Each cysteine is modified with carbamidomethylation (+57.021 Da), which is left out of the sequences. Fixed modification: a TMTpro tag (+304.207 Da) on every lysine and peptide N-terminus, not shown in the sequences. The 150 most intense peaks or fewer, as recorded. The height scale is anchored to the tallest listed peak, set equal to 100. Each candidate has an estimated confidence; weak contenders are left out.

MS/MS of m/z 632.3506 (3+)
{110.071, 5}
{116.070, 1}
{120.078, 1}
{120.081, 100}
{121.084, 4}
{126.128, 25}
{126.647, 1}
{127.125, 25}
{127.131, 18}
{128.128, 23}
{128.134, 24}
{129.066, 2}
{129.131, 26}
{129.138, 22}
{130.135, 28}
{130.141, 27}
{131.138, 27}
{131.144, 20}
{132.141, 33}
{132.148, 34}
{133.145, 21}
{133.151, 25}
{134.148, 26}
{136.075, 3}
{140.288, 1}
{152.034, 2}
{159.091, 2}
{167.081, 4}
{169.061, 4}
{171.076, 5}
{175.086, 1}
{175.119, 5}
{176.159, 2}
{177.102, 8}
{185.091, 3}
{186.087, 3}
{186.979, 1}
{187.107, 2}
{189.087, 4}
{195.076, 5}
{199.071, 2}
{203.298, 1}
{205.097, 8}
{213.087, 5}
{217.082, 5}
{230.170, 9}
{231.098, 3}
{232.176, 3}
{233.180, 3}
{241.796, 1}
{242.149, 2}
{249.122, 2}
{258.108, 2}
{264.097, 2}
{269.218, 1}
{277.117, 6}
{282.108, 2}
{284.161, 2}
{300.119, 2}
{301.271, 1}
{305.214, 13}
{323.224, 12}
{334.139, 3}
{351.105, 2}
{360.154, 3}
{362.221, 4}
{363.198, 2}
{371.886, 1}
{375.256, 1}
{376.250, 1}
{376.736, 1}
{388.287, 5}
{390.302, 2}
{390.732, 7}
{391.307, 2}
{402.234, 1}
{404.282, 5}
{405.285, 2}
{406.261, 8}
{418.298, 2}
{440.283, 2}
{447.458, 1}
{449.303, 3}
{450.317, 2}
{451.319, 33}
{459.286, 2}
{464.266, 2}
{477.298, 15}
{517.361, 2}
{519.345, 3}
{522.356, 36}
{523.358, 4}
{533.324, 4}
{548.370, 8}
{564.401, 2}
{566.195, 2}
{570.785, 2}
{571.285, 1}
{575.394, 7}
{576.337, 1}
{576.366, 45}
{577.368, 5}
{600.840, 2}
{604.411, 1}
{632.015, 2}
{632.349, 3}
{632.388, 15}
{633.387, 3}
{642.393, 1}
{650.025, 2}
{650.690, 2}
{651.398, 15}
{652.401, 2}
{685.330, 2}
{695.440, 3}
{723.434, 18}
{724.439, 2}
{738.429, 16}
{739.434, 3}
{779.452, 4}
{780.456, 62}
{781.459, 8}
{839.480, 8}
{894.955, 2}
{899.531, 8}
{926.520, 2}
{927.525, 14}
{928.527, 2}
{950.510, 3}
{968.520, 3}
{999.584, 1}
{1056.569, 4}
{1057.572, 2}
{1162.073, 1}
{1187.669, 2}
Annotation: 451.319: y1; 522.356: y2; 651.398: y3; 738.429: y4; 839.480: y5; 968.520: y6; 406.261: b1; 477.298: b2; 576.366: b3; 723.434: b4; 780.456: b5; 927.525: b6; 1056.569: b7; 633.387: y3-H2O; 950.510: y6-H2O; 459.286: b2-H2O; 449.303: a2; 548.370: a3; 695.440: a4; 899.531: a6; 632.349: precursor+++; 171.076: int. TS-H2O; 177.102: int. FG-CO; 189.087: int. TS; 199.071: int. SE-H2O; 205.097: int. FG; 213.087: int. ET-H2O; 217.082: int. SE; 231.098: int. ET; 249.122: int. FE-CO; 277.117: int. FE; 334.139: int. GFE; 120.081: F immonium; 305.214: intact tag; 126.128: reporter ion; 127.125: reporter ion; 127.131: reporter ion; 128.128: reporter ion; 128.134: reporter ion; 129.131: reporter ion; 129.138: reporter ion; 130.135: reporter ion; 130.141: reporter ion; 131.138: reporter ion; 131.144: reporter ion; 132.141: reporter ion; 132.148: reporter ion; 133.145: reporter ion; 133.151: reporter ion; 134.148: reporter ion; 121.084: F immonium isotope; 523.358: y2 isotope; 577.368: b3 isotope; 652.401: y3 isotope; 724.439: b4 isotope; 739.434: y4 isotope; 781.459: b5 isotope; 928.527: b6 isotope; 1057.572: b7 isotope
Proposed peptides:
1. TAVFGFETSEAK | 99%
Modified residues: only the fixed ones
Bonds covered: 11 of 11
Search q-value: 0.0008
Order not shown by the fragments: none

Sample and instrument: The sample was taken from Homo sapiens. The proteins had been digested by trypsin. The instrument was Orbitrap Exploris 480, and the fragmentation method was HCD.